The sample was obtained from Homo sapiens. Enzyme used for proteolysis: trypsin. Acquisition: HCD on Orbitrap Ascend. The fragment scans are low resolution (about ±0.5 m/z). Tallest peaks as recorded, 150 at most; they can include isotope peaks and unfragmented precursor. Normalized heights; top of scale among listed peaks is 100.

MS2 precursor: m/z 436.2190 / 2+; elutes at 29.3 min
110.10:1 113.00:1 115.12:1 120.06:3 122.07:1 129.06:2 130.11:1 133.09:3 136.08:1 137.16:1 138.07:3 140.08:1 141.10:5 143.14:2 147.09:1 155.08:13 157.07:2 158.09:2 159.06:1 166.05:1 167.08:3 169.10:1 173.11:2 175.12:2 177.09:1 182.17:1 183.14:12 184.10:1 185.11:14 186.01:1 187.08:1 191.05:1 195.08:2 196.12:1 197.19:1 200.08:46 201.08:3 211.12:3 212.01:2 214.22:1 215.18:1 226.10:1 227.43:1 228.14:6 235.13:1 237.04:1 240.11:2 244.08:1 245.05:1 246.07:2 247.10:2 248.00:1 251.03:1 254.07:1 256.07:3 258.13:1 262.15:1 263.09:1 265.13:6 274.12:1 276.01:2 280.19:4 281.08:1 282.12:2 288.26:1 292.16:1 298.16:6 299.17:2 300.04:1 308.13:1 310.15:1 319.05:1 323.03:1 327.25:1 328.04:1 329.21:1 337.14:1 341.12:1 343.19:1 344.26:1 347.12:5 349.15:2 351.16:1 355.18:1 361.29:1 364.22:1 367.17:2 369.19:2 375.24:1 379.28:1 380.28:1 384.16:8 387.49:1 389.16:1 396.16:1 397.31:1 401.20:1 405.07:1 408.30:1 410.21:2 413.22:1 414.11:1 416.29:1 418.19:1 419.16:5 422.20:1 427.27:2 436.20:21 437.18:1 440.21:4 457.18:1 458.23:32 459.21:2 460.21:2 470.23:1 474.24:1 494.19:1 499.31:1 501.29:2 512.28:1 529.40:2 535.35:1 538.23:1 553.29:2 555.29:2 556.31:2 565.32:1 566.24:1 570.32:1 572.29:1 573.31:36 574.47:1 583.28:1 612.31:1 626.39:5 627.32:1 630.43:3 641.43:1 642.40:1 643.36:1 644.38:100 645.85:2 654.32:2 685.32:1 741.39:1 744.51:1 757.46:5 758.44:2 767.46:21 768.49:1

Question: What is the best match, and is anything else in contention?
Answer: NLADC(cam)LR(+10)
Assignment confidence: 0.99

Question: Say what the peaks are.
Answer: 185.11 -> y1, 298.16 -> y2, 458.23 -> y3, 573.31 -> y4, 644.38 -> y5, 757.46 -> y6, 228.14 -> b2, 299.17 -> b3, 167.08 -> y1-H2O, 280.19 -> y2-H2O, 440.21 -> y3-H2O, 555.29 -> y4-H2O, 626.39 -> y5-H2O, 211.12 -> b2-NH3, 282.12 -> b3-NH3, 200.08 -> a2, 427.27 -> parent-H2O^2, 459.21 -> y3 M+1, 574.47 -> y4 M+1, 627.32 -> y5-H2O M+1, 758.44 -> y6 M+1

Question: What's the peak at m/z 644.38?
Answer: The peak at m/z 644.38 belongs to y5, i.e. the last 5 residues (ADCLR), charge 1+.

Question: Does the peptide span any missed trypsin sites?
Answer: Zero.